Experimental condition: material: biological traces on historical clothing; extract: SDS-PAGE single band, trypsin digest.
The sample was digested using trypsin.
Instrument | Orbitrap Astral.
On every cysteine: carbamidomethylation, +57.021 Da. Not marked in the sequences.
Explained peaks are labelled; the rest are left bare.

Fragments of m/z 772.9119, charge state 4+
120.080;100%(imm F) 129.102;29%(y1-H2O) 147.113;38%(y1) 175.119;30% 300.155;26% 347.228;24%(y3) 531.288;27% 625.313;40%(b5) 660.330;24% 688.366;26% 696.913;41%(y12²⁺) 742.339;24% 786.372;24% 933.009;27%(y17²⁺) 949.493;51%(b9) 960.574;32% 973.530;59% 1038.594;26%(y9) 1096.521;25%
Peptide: VM(ox)IHQPLGGFQGQATDIQIHAQEILSIK - probable, 90%
PTMs: oxidation on M2
Chemical formula: C137H222N38O41S
Mass error: +0.3 ppm
Backbone bonds with an ion: 7 of 27
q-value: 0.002
Observed mass: 3087.618 Da
Stretches of unproven order: V1-Q5, P6-G9, F10-Q11, G12-D16, I17-I19, H20-L25, S26-I27